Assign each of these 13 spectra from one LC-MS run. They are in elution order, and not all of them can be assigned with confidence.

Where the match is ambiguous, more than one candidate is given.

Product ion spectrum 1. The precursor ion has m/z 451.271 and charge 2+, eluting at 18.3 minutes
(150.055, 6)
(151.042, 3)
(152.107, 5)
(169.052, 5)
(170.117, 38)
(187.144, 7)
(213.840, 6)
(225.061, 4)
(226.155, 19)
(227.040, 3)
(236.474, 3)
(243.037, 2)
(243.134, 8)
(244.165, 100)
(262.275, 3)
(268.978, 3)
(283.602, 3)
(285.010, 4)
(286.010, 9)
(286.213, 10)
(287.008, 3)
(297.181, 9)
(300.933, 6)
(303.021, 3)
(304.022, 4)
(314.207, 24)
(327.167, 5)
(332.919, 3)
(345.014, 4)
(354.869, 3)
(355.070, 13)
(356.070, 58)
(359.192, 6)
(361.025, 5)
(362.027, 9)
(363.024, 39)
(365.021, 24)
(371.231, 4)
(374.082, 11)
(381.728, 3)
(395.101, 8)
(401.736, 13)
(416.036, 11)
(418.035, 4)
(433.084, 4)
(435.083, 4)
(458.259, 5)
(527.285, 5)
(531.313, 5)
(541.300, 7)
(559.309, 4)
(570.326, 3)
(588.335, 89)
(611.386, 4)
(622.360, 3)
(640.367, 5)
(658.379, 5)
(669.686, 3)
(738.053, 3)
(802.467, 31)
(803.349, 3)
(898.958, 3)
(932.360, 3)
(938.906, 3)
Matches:
* VK(+86.04)GSSIPK - 0.90
Ion assignments: y2-H2O+ at 226.155, y2+ at 244.165, a2+ at 286.213, b2-NH3+ at 297.181, b2+ at 314.207, int. K(+86.04)GS at 359.192, b3+ at 371.231, y7++ at 401.736, b4+ at 458.259, b5-H2O+ at 527.285, y5+ at 531.313, y6-H2O+ at 570.326, y6+ at 588.335, b6-H2O+ at 640.367, b6+ at 658.379, y7+ at 802.467

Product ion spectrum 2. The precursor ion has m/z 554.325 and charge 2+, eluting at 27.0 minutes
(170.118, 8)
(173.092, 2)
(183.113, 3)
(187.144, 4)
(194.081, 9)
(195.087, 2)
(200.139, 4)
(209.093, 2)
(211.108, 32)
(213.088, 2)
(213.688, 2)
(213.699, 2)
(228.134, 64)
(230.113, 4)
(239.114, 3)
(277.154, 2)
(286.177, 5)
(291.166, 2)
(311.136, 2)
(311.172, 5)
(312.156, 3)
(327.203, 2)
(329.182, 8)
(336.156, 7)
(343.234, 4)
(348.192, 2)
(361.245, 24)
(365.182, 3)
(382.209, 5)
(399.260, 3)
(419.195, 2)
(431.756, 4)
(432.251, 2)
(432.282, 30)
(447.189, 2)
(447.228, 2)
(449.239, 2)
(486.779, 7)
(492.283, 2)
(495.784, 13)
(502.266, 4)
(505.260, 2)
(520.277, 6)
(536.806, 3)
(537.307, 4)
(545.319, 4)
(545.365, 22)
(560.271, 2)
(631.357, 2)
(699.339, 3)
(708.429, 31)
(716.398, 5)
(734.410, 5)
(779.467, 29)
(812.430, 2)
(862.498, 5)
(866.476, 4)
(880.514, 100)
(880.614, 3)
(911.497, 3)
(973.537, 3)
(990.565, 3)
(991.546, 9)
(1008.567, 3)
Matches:
* VQTAYLAK(+86.04)K - 0.85
Ion assignments: int. TA at 173.092, a2+ at 200.139, b2-NH3+ at 211.108, b2+ at 228.134, int. QT at 230.113, int. YL at 277.154, int. AK(+86.04) at 286.177, b3-H2O+ at 311.172, b3-NH3+ at 312.156, b3+ at 329.182, int. TAY at 336.156, y2-H2O+ at 343.234, int. AYL at 348.192, y2+ at 361.245, b4-H2O+ at 382.209, int. LAK(+86.04) at 399.260, y7-H2O++ at 431.756, y7-NH3++ at 432.251, y3+ at 432.282, int. TAYL at 449.239, y8-H2O++ at 495.784, p-H2O++ at 545.319, y4+ at 545.365, y5+ at 708.429, y6+ at 779.467, y7-H2O+ at 862.498, y7+ at 880.514, y8-H2O+ at 990.565, y8-NH3+ at 991.546, y8+ at 1008.567

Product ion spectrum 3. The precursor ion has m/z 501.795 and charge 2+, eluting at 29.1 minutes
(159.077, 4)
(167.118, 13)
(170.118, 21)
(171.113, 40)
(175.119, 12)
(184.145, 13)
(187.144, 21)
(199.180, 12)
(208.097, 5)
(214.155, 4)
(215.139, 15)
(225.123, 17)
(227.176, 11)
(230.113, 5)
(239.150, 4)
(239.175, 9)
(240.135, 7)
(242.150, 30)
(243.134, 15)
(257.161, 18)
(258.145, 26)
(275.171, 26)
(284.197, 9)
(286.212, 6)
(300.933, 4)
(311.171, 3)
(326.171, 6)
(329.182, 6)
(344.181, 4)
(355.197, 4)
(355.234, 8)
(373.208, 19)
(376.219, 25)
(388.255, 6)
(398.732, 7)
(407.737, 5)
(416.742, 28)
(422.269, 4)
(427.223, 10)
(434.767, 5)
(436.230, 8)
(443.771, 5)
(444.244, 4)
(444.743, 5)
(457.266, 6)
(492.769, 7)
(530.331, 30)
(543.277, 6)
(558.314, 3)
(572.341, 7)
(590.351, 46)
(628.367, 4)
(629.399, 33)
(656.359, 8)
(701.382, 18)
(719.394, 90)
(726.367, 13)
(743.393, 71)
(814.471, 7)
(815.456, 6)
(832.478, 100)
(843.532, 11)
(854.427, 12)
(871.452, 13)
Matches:
* GLLEK(+86.04)TQK - 0.90
Ion assignments: b2+ at 171.113, int. LL-CO at 199.180, int. LE-CO at 215.139, int. LE-H2O at 225.123, int. LL at 227.176, int. TQ at 230.113, int. LE at 243.134, y2-H2O+ at 257.161, y2-NH3+ at 258.145, y2+ at 275.171, b3+ at 284.197, int. EK(+86.04)-H2O at 326.171, int. EK(+86.04) at 344.181, y3+ at 376.219, y6-H2O++ at 407.737, y6++ at 416.742, int. K(+86.04)TQ at 444.244, int. LEK(+86.04) at 457.266, int. LEK(+86.04)T at 558.314, y4-H2O+ at 572.341, y4+ at 590.351, y5-H2O+ at 701.382, y5+ at 719.394, y6-H2O+ at 814.471, y6-NH3+ at 815.456, y6+ at 832.478

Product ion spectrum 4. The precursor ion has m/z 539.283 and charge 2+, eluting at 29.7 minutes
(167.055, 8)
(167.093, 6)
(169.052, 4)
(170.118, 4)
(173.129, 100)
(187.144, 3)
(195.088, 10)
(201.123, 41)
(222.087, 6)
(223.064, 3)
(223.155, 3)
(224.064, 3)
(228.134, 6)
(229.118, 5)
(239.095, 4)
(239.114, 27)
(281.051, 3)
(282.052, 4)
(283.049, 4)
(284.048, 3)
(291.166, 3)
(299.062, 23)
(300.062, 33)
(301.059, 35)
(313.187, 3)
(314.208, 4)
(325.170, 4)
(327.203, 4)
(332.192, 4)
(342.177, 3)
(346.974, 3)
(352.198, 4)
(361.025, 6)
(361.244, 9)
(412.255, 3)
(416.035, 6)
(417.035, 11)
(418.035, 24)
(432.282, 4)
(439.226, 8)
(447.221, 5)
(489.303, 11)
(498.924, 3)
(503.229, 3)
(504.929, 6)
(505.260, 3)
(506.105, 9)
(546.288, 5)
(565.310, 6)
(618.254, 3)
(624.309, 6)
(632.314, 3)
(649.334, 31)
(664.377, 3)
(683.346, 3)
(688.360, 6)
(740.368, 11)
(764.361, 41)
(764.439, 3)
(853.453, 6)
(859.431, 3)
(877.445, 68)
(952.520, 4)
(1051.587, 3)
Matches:
* SILDC(+57.02)GAK(+86.04)K - 0.85
* SILDC(+57.02)GAKK(+86.04) - 0.05
Ion assignments (top candidate): a2+ at 173.129, b2+ at 201.123, int. LD at 229.118, b3+ at 314.208, y5++ at 325.170, y2+ at 361.244, y3+ at 432.282, y7++ at 439.226, y4+ at 489.303, int. C(+57.02)GAK(+86.04) at 503.229, y5+ at 649.334, y6+ at 764.361, y7-H2O+ at 859.431, y7+ at 877.445

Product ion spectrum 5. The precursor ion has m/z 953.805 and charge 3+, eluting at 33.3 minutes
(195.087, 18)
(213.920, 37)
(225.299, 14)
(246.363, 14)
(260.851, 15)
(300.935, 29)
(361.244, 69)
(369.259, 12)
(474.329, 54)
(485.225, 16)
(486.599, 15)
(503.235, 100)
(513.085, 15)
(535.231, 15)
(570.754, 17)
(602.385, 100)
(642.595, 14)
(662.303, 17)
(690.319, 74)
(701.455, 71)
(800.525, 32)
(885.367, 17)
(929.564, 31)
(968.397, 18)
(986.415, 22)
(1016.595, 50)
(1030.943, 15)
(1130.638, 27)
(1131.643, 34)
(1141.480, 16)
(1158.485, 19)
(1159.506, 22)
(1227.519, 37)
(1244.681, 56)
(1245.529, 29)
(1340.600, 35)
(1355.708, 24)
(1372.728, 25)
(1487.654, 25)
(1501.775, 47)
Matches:
* GHATSENTSTTASIEQNNSEVVQLK(+86.04)K - 0.90
Ion assignments: b2+ at 195.087, y2+ at 361.244, y3+ at 474.329, b11-H2O++ at 535.231, b12-H2O++ at 570.754, y4+ at 602.385, y5+ at 701.455, y6+ at 800.525, b9+ at 885.367, y7+ at 929.564, b10-H2O+ at 968.397, b10+ at 986.415, y8+ at 1016.595, y9+ at 1130.638, y9+ 13C at 1131.643, b12-NH3+ at 1141.480, b13-H2O+ at 1227.519, y10+ at 1244.681, b13+ at 1245.529, b14-H2O+ at 1340.600, y11-NH3+ at 1355.708, y11+ at 1372.728, b15+ at 1487.654, y12+ at 1501.775

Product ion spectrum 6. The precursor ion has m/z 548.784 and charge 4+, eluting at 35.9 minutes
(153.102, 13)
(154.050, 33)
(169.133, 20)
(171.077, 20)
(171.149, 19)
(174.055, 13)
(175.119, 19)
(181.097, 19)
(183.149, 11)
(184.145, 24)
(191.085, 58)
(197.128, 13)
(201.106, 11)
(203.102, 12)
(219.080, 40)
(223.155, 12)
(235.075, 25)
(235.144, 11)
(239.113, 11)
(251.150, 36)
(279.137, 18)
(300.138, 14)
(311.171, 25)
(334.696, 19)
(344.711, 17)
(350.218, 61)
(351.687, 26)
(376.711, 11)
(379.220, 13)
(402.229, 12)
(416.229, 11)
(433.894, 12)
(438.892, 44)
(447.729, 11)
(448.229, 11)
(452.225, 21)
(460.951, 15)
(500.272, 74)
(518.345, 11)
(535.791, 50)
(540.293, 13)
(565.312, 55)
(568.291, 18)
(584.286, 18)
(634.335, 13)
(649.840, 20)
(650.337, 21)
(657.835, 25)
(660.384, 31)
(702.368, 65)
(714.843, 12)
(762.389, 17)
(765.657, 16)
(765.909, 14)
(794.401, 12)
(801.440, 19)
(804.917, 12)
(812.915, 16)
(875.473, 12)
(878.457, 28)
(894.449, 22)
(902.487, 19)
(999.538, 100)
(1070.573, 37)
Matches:
* SMVLHPVNPM(+15.99)APTVHLNYR - 0.60
* SM(+15.99)VLHPVNPMAPTVHLNYR - 0.35
Ion assignments (top candidate): int. PV-CO at 169.133, y1+ at 175.119, a2+ at 191.085, int. PV at 197.128, b2+ at 219.080, int. LH-CO at 223.155, int. LH at 251.150, b3-H2O+ at 300.138, int. PVN at 311.171, int. VLH at 350.218, y5++ at 351.687, y11+++ at 438.892, int. HPVN at 448.229, y3+ at 452.225, y8++ at 500.272, y9++ at 535.791, a5+ at 540.293, y4+ at 565.312, b5+ at 568.291, y11++ at 657.835, y5+ at 702.368, y6+ at 801.440, y14++ at 812.915, b8+ at 878.457, y7+ at 902.487, y8+ at 999.538, y9+ at 1070.573

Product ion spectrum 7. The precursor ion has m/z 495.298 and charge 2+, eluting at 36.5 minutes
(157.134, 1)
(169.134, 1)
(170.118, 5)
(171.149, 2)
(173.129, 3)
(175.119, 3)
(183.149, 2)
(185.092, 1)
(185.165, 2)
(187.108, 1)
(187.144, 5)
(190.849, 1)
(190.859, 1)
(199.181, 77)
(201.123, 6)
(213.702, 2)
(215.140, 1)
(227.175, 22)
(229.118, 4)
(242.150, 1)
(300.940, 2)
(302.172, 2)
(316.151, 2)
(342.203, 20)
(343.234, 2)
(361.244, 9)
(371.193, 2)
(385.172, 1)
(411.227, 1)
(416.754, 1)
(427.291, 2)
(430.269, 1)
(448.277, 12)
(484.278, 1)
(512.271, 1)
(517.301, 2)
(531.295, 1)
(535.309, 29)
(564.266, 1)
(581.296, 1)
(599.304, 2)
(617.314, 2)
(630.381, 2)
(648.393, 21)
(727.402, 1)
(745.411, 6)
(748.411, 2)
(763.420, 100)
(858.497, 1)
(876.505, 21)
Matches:
* LLDLSSK(+86.04)K - 0.90
Ion assignments: int. LS-CO at 173.129, a2+ at 199.181, int. LS at 201.123, b2+ at 227.175, int. LD at 229.118, int. SK(+86.04) at 302.172, int. DLS at 316.151, b3+ at 342.203, y2-H2O+ at 343.234, y2+ at 361.244, y3-H2O+ at 430.269, y3+ at 448.277, y4-H2O+ at 517.301, y4+ at 535.309, y5-H2O+ at 630.381, y5+ at 648.393, y6-H2O+ at 745.411, y6+ at 763.420, y7-H2O+ at 858.497, y7+ at 876.505

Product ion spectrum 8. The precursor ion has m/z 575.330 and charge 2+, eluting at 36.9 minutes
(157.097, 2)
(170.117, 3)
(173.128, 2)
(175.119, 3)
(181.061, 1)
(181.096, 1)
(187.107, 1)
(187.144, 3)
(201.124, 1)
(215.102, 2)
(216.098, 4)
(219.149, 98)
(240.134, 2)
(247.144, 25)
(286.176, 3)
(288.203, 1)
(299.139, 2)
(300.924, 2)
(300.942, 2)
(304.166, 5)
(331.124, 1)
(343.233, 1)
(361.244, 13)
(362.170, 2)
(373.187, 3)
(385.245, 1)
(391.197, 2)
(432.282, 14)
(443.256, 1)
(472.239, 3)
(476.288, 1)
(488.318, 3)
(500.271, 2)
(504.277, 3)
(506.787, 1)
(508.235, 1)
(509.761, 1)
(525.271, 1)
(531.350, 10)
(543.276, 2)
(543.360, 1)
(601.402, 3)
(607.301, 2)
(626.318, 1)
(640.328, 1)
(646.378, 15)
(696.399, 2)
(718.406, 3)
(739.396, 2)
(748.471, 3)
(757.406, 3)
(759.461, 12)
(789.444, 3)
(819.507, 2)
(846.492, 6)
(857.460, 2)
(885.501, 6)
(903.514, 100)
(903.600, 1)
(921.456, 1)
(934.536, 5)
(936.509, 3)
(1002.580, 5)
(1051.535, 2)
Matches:
* FVGSIDVAK(+86.04)K - 0.90
Ion assignments: int. VG at 157.097, int. SI-CO at 173.128, int. DV-CO at 187.107, int. SI at 201.124, int. DV at 215.102, a2+ at 219.149, b2+ at 247.144, int. AK(+86.04) at 286.176, b3+ at 304.166, y2-H2O+ at 343.233, y2+ at 361.244, b4-H2O+ at 373.187, int. VAK(+86.04) at 385.245, b4+ at 391.197, y3+ at 432.282, y8-H2O++ at 443.256, a5+ at 476.288, int. DVAK(+86.04) at 500.271, b5+ at 504.277, y4+ at 531.350, y5+ at 646.378, y6+ at 759.461, y7+ at 846.492, y8-H2O+ at 885.501, y8+ at 903.514, y9+ at 1002.580

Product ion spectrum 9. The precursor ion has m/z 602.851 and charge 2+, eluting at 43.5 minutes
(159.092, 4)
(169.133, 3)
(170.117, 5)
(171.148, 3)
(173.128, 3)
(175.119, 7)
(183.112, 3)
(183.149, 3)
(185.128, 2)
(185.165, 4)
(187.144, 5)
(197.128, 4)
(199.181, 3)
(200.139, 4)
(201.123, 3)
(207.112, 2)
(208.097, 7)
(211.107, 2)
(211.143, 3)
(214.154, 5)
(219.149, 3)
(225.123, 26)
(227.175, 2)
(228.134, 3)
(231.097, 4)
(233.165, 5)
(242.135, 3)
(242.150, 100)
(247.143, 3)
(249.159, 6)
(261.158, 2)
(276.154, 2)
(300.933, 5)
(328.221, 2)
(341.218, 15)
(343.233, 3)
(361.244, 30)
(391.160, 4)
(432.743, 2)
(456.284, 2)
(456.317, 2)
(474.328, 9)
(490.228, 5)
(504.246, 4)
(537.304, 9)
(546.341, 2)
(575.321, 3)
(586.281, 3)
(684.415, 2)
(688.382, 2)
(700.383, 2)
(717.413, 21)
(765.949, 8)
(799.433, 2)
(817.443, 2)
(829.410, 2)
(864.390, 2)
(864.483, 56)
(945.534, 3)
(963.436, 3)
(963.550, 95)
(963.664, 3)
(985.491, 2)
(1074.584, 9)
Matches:
* LQVFDQIKK(+86.04) - 0.55
* LQVFDQIK(+86.04)K - 0.35
Ion assignments (top candidate): int. QV-CO at 200.139, a2+ at 214.154, int. VF-CO at 219.149, b2-NH3+ at 225.123, int. QV at 228.134, b2+ at 242.150, int. VF at 247.143, b3+ at 341.218, y2-H2O+ at 343.233, y2+ at 361.244, int. FDQ at 391.160, y6++ at 432.743, y3-H2O+ at 456.317, y3+ at 474.328, int. QVFD at 490.228, int. FDQI at 504.246, y8-H2O++ at 537.304, b5-NH3+ at 586.281, y5-NH3+ at 700.383, y5+ at 717.413, y6+ at 864.483, y7-H2O+ at 945.534, y7+ at 963.550, y8-NH3+ at 1074.584

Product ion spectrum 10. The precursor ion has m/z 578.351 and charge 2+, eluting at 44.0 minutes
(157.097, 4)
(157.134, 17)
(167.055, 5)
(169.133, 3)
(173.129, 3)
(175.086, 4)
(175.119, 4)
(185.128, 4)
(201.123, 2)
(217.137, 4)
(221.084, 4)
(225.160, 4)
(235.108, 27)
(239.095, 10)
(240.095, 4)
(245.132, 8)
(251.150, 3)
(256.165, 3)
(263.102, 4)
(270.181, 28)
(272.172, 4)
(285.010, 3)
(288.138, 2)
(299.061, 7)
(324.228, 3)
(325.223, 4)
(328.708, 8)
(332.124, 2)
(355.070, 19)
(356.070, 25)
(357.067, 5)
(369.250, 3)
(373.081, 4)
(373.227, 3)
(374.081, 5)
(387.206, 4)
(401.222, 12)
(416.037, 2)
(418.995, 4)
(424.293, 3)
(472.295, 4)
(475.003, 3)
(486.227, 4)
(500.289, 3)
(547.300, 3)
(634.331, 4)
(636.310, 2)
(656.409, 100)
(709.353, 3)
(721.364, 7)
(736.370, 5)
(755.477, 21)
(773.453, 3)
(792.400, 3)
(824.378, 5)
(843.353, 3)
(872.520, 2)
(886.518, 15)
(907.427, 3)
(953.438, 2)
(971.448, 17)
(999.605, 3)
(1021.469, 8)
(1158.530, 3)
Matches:
* GVLMVPAVK(+86.04)R - 0.90
Ion assignments: b2+ at 157.097, y1+ at 175.119, b3+ at 270.181, y5++ at 328.708, a4+ at 373.227, b4+ at 401.222, a5+ at 472.295, b5+ at 500.289, y5+ at 656.409, y6+ at 755.477, y7+ at 886.518, y8+ at 999.605

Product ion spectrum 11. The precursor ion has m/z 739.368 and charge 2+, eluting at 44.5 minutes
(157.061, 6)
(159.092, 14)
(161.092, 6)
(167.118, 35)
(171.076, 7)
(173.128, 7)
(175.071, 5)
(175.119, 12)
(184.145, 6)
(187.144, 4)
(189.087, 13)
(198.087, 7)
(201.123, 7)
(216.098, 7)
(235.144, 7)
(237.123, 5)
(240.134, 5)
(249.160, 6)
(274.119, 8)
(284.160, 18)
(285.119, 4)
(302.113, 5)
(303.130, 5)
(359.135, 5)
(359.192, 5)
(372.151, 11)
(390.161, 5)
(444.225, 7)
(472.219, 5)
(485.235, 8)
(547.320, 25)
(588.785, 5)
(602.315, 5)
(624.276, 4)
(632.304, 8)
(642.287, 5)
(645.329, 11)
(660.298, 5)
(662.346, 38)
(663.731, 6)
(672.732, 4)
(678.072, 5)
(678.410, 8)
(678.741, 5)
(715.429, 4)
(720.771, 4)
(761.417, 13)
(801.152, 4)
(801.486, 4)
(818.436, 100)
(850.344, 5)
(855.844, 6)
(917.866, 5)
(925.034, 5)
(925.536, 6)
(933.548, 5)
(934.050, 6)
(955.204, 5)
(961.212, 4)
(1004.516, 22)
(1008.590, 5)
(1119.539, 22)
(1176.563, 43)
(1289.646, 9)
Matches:
* STLGDWGVDGTK(+86.04)R - 0.85
Ion assignments: imm W at 159.092, a2+ at 161.092, b2-H2O+ at 171.076, y1+ at 175.119, b2+ at 189.087, int. DW-CO at 274.119, b3-H2O+ at 284.160, int. DW at 302.113, int. GDW at 359.135, b4+ at 359.192, int. LGDW at 472.219, y4+ at 547.320, y10++ at 588.785, a6+ at 632.304, b6-H2O+ at 642.287, y11++ at 645.329, b6+ at 660.298, y5+ at 662.346, y6+ at 761.417, y7+ at 818.436, y8+ at 1004.516, y9+ at 1119.539, y10+ at 1176.563, y11+ at 1289.646

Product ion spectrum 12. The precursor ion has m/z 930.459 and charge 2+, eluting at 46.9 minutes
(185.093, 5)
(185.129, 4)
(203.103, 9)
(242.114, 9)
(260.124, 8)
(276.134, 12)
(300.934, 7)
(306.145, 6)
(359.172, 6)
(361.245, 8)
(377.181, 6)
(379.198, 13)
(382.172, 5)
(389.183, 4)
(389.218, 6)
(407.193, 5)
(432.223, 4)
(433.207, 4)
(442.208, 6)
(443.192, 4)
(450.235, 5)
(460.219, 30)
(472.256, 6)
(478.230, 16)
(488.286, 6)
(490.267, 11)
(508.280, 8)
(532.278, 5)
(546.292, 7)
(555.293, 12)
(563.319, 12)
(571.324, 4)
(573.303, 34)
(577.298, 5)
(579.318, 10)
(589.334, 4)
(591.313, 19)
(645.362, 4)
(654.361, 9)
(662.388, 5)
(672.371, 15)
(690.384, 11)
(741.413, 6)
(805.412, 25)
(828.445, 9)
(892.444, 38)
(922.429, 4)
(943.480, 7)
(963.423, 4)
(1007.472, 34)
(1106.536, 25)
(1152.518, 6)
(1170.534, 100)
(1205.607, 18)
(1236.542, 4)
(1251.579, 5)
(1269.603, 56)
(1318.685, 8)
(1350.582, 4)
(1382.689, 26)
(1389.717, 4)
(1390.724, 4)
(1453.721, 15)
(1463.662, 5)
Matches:
* TTGFALVYDSPEAM(+15.99)K(+86.04)K - 0.90
Ion assignments: b2-H2O+ at 185.093, int. AL at 185.129, b2+ at 203.103, b3-H2O+ at 242.114, b3+ at 260.124, int. GFA at 276.134, int. TGF at 306.145, y2+ at 361.245, int. TGFA at 377.181, a4+ at 379.198, b4-H2O+ at 389.183, int. GFAL at 389.218, b4+ at 407.193, a5+ at 450.235, b5-H2O+ at 460.219, b5+ at 478.230, y3-H2O+ at 490.267, y3+ at 508.280, a6+ at 563.319, b6-H2O+ at 573.303, y4+ at 579.318, b6+ at 591.313, a7+ at 662.388, b7-H2O+ at 672.371, b7+ at 690.384, y6-CH4SO+ at 741.413, y6+ at 805.412, y7-CH4SO+ at 828.445, y7+ at 892.444, y8+ at 1007.472, y9-CH4SO+ at 1106.536, y9-H2O+ at 1152.518, y9+ at 1170.534, y10-CH4SO+ at 1205.607, y10+ at 1269.603, y11-CH4SO+ at 1318.685, y11+ at 1382.689, y12-CH4SO+ at 1389.717, y12-CH4SO+ 13C at 1390.724, y12+ at 1453.721

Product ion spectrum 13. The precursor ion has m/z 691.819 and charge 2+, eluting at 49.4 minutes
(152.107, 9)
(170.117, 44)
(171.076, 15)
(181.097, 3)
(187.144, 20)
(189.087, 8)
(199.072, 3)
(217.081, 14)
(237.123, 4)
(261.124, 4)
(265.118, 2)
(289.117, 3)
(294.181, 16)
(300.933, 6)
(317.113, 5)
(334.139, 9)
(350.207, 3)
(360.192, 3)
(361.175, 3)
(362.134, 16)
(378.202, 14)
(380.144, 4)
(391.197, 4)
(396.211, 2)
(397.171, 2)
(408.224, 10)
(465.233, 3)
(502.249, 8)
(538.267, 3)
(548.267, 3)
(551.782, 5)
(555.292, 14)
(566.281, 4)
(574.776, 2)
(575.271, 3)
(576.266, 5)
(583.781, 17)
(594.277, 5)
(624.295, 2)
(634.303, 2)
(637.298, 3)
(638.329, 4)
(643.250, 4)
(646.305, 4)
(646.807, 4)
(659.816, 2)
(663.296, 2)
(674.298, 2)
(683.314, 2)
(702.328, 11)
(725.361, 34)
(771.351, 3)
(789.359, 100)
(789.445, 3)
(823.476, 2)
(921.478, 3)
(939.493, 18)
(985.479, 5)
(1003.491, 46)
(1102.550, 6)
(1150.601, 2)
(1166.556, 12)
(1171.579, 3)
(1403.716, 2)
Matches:
* DTYK(+86.04)SM(+15.99)FNFK - 0.90
Ion assignments: a2+ at 189.087, b2-H2O+ at 199.072, b2+ at 217.081, int. TY-CO at 237.123, int. TY at 265.118, y2+ at 294.181, int. YK(+86.04)-CO at 350.207, b3-H2O+ at 362.134, int. YK(+86.04) at 378.202, b3+ at 380.144, y3-NH3+ at 391.197, y3+ at 408.224, int. YK(+86.04)S at 465.233, y7++ at 502.249, y4-NH3+ at 538.267, y8-CH4SO++ at 551.782, y4+ at 555.292, a4+ at 566.281, y8-H2O++ at 574.776, y8-NH3++ at 575.271, b4-H2O+ at 576.266, y8++ at 583.781, b4+ at 594.277, y9++ at 634.303, y5-CH4SO+ at 638.329, p-CH4SO++ at 659.816, b5-H2O+ at 663.296, y5+ at 702.328, y6-CH4SO+ at 725.361, y6-H2O+ at 771.351, y6+ at 789.359, y7-CH4SO+ at 939.493, y7-H2O+ at 985.479, y7+ at 1003.491, y8-CH4SO+ at 1102.550, y8+ at 1166.556

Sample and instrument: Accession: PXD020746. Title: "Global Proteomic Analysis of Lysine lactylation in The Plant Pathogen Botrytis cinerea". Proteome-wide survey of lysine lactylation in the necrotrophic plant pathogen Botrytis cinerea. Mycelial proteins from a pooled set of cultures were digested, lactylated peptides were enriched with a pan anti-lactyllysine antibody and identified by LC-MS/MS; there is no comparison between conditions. Recorded for this sample: organism: Botrytis cinerea; strain: B05.10; material: mycelium; genotype: wild type; medium: YEPD; extract: anti-lactyllysine enriched tryptic peptides. The peptides result from digestion with trypsin. Fragmentation was carried out by HCD, with Q Exactive HF as the instrument.